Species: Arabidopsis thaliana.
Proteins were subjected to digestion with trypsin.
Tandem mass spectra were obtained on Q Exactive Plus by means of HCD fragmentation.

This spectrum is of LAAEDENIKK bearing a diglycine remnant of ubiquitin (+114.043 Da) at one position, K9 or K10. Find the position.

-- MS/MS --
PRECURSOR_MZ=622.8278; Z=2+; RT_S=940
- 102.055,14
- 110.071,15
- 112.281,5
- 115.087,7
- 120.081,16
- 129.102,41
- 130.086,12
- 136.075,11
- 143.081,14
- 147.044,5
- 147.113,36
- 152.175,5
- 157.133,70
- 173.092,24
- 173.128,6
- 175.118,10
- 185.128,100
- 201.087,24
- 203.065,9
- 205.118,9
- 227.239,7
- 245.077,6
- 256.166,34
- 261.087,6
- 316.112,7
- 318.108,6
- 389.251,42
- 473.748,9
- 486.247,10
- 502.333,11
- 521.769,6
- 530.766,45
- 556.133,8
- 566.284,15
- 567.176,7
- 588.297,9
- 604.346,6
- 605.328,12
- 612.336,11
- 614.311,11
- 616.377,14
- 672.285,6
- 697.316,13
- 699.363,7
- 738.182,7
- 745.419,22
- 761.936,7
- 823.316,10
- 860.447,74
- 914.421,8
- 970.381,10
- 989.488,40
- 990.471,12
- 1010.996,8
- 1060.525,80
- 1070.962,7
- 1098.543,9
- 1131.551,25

The fragment evidence, y1+ at 147.113 and b9+ at 1098.543, agrees with K9 but not with K10. Site assignment: K9 (LAAEDENIK[+114.0429]K).

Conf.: 99%
Peak labels:
b2+ 185.128
y8+ 1060.525
y6+ 860.447
a2+ 157.133
y8++ 530.766
y2+ 389.251
y1-H2O+ 129.102
y7+ 989.488
y1+ 147.113
b3+ 256.166
AE internal 201.087
AE-CO internal 173.092
y5+ 745.419
y9++ 566.284
y4+ 616.377
AA internal 143.081
imm. E 102.055
y1-NH3+ 130.086
y3+ 502.333
parent-NH3++ 614.311
y7-H2O++ 486.247
b9+ 1098.543
AED internal 316.112
AA-CO internal 115.087
ED internal 245.077